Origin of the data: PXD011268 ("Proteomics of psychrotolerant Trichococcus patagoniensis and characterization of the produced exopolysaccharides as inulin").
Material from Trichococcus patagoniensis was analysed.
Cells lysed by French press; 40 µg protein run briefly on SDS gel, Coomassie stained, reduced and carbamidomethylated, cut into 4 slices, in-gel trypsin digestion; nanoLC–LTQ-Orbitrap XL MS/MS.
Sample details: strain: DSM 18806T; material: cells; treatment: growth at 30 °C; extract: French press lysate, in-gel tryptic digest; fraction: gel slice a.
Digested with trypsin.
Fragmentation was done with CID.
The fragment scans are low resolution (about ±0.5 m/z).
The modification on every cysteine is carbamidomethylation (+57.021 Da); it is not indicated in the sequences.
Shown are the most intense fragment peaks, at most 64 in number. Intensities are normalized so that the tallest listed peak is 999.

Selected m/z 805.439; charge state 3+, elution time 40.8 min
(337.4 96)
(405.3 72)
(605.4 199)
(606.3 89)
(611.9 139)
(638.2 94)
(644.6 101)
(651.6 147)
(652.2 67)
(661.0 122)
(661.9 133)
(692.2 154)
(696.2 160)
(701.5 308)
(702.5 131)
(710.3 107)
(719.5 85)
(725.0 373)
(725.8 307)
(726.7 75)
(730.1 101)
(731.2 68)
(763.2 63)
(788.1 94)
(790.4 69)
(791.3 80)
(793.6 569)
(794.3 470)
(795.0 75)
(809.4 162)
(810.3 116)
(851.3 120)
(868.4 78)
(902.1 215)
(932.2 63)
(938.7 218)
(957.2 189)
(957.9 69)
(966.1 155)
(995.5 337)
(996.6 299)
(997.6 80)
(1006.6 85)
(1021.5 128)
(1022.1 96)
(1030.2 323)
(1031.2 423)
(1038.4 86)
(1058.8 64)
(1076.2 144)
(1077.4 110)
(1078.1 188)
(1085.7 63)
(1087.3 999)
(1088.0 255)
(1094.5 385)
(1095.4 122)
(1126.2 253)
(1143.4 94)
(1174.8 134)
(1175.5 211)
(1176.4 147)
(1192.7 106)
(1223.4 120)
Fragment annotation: 696.2 = y6, 809.4 = y7 +I, 405.3 = y7²⁺, 938.7 = y8 +E, 995.5 = y9 +G, 1094.5 = y10 +V, 611.9 = y11²⁺ +K, 794.3 = y14²⁺ +HEV, 966.1 = y17²⁺ +ELT, 1030.2 = y18²⁺ +E, 1087.3 = y19²⁺ +I, 725.0 = y19³⁺, 1143.4 = y20²⁺ +I, 1192.7 = b10, 661.0 = b11²⁺ +K, 710.3 = b12²⁺ +V, 791.3 = y7-H2O, 701.5 = b12-H2O²⁺, 1095.4 = y10+i
Leading candidate: QIIEELTHEVKVGEIYEGTVK
Posterior probability: 99%
Monoisotopic mass: 2413.2741 Da | Intensity explained: 42% | Bond coverage: 11 of 20 | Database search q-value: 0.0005 | Source protein: Polyribonucleotide nucleotidyltransferase (pnp, A0A2T5IRH4) | Order not shown by the fragments: E5-T7, H8-V10, Y16-K21